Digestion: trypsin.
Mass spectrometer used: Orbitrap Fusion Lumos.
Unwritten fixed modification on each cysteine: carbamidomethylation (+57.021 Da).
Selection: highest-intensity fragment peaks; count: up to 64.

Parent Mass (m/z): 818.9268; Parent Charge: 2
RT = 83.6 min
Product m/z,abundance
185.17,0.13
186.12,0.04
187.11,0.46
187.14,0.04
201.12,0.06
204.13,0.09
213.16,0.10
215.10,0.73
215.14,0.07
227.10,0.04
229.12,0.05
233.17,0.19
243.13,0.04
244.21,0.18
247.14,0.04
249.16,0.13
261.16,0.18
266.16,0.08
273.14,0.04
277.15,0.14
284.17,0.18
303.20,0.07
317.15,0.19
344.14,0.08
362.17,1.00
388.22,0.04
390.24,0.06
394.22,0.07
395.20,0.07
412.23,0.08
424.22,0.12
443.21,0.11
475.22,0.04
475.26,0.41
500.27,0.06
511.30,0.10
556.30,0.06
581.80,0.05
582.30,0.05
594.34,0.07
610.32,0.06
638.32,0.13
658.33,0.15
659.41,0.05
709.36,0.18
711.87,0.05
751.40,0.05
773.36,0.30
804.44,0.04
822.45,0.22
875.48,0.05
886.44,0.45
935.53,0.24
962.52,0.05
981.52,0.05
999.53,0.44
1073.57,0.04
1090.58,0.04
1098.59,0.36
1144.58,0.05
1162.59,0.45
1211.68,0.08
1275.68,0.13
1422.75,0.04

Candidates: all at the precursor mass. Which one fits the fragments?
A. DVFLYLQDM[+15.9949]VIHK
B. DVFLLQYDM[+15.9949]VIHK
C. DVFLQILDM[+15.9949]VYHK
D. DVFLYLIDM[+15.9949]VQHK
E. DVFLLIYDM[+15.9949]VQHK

Answer: D
Matched ions (b and y): 14 for A, 9 for B, 9 for C, 18 for D and 13 for E.

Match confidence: 0.99
Marked peaks:
- 362.17: b3
- 215.10: b2
- 187.11: a2
- 886.44: y7
- 1162.59: y9
- 999.53: y8
- 475.26: b4
- 1098.59: y9-CH4SO
- 773.36: y6
- 935.53: y8-CH4SO
- 822.45: y7-CH4SO
- 233.17: internal-FL-CO
- 261.16: internal-FL
- 284.17: y2
- 709.36: y6-CH4SO
- 658.33: y5
- 277.15: internal-LY
- 249.16: internal-LY-CO
- 1275.68: y10
- 638.32: b5
- 424.22: internal-FLY
- 511.30: y4
- 266.16: y2-H2O
- 412.23: y3
- 1211.68: y10-CH4SO
- 395.20: y3-NH3
- 594.34: y5-CH4SO
- 394.22: y3-H2O
- 610.32: a5
- 500.27: y8++
- 390.24: internal-LYL
- 201.12: internal-ID-CO
- 981.52: y8-H2O
- 582.30: y9++ iso1
- 1144.58: y9-H2O
- 711.87: y11++
- 229.12: internal-ID
- 581.80: y9++
- 751.40: b6
- 247.14: internal-VF
- 1422.75: y11